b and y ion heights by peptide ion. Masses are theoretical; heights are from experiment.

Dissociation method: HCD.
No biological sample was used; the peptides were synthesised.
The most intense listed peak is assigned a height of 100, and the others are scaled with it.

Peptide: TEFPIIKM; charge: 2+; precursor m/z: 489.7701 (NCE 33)
231.098, 100 b2
601.374, 52 y5
278.153, 35 y2
748.443, 34 y6
391.237, 19 y3
301.191, 14 y5^2+
504.321, 6 y4
374.725, 5 y6^2+
378.166, 5 b3
150.058, 4 y1
475.219, 2 b4
588.303, 2 b5
877.485, 2 y7

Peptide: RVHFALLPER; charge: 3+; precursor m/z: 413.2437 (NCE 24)
401.214, 100 y3
306.174, 67 b5^2+
393.236, 56 b3
627.382, 47 y5
270.656, 42 b4^2+
362.716, 39 b6^2+
514.298, 34 y4
724.425, 27 b6
611.341, 26 b5
698.420, 22 y6
175.119, 12 y1
201.111, 12 y3^2+
197.121, 7 b3^2+
540.304, 7 b4
419.258, 6 b7^2+
257.653, 4 y4^2+
837.509, 4 b7
256.177, 2 b2
304.162, 2 y2
541.311, 2 y9^2+
845.488, 2 y7

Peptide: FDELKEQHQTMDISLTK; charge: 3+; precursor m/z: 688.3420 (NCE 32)
263.103, 100 b2
908.476, 83 y8
392.145, 78 b3
248.160, 69 y2
779.898, 57 y13^2+
147.113, 45 y1
751.833, 45 b12^2+
578.275, 41 b9^2+
561.361, 40 y5
448.277, 34 y4
836.440, 34 y14^2+
900.962, 34 y15^2+
958.475, 34 y16^2+
807.428, 31 y7
958.957, 31 b16^2+
1036.534, 28 y9
587.300, 24 y10^2+
676.388, 24 y6
890.425, 24 b7
1027.484, 24 b8
505.229, 22 b4
514.246, 22 b8^2+
762.367, 21 b6
851.891, 17 b14^2+
361.245, 16 y3
633.324, 16 b5
628.799, 14 b10^2+
715.851, 14 y12^2+
651.330, 12 y11^2+
694.319, 9 b11^2+
1173.593, 9 y10
518.771, 2 y9^2+
1155.543, 2 b9
1301.652, 2 y11

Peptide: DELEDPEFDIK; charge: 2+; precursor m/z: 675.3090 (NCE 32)
245.077, 100 b2
748.388, 93 y6
863.415, 35 y7
992.457, 32 y8
358.161, 22 b3
1105.541, 20 y9
260.197, 17 y2
522.292, 15 y4
147.113, 13 y1
375.224, 11 y3
651.335, 4 y5
487.203, 2 b4
326.171, 1 y5^2+
432.211, 1 y7^2+

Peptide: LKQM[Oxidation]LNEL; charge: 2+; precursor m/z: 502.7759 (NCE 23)
437.229, 100 b7^2+
873.450, 70 b7
744.407, 39 b6
132.102, 37 y1
630.364, 29 b5
763.365, 24 y6
891.460, 24 y7
242.186, 22 b2
261.145, 21 y2
517.280, 17 b4
375.187, 16 y3
372.707, 12 b6^2+
488.271, 7 y4
370.245, 6 b3
635.307, 4 y5
446.234, 2 y7^2+

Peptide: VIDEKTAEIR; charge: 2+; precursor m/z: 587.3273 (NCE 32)
961.495, 100 y8
589.330, 64 y5
481.251, 53 y8^2+
175.119, 48 y1
288.203, 45 y2
537.793, 44 y9^2+
717.425, 33 y6
846.468, 27 y7
213.160, 22 b2
328.187, 18 b3
423.738, 16 y7^2+
488.283, 16 y4
359.216, 8 y6^2+
457.229, 7 b4
886.452, 6 b8
417.246, 4 y3
585.324, 4 b5
757.409, 4 b7
1074.579, 4 y9

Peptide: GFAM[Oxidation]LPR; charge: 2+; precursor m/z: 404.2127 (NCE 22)
603.328, 100 y5
302.168, 36 y5^2+
205.097, 33 b2
532.291, 33 y4
385.256, 24 y3
272.172, 20 y2
276.134, 12 b3
375.702, 12 y6^2+
423.170, 4 b4
266.649, 3 y4^2+
536.254, 3 b5
175.119, 2 y1

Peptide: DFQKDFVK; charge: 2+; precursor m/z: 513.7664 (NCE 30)
147.113, 100 y1
634.283, 53 b5
880.420, 41 b7
781.352, 38 b6
393.250, 37 y3
246.181, 22 y2
508.277, 18 y4
263.103, 6 b2
519.256, 6 b4
317.645, 2 b5^2+

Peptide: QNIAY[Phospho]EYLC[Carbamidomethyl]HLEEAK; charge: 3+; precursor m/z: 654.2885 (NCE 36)
147.113, 100 y1
218.150, 96 y2
886.409, 88 y7
726.378, 72 y6
999.493, 51 y8
589.319, 50 y5
803.336, 40 y12^2+
476.235, 36 y4
1162.556, 36 y9
243.109, 34 b2
347.193, 26 y3
767.818, 23 y11^2+
581.782, 20 y9^2+
356.193, 9 b3
500.250, 9 y8^2+
646.303, 9 y10^2+
1291.599, 8 y10
363.693, 7 y6^2+

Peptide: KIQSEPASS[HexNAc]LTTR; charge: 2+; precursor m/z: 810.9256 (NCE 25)
1035.532, 100 y8
586.320, 64 b5
1251.606, 24 y10
1379.665, 16 y11
690.336, 8 y11^2+
746.878, 6 y12^2+
370.245, 5 b3
780.410, 4 y5
1164.574, 4 y9
457.277, 3 b4
867.442, 3 y6
242.186, 2 b2

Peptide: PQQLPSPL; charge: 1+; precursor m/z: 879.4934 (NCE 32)
354.177, 100 b3
467.261, 51 b4
226.119, 33 b2
229.155, 30 y2
413.239, 19 y4
526.324, 7 y5
564.314, 6 b5
651.346, 6 b6
316.187, 4 y3

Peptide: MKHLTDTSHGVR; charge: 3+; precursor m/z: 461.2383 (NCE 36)
872.422, 100 y8
331.209, 96 y3
234.638, 65 y4^2+
468.268, 59 y4
175.119, 53 y1
656.347, 51 y6
771.374, 40 y7
985.506, 39 y9
555.300, 33 y5
436.715, 32 y8^2+
561.786, 21 y10^2+
328.677, 17 y6^2+
278.154, 16 y5^2+
260.143, 13 b2
386.191, 12 y7^2+
493.257, 12 y9^2+
274.187, 5 y2
397.202, 4 b3
199.104, 3 b3^2+
510.286, 3 b4
914.440, 3 b8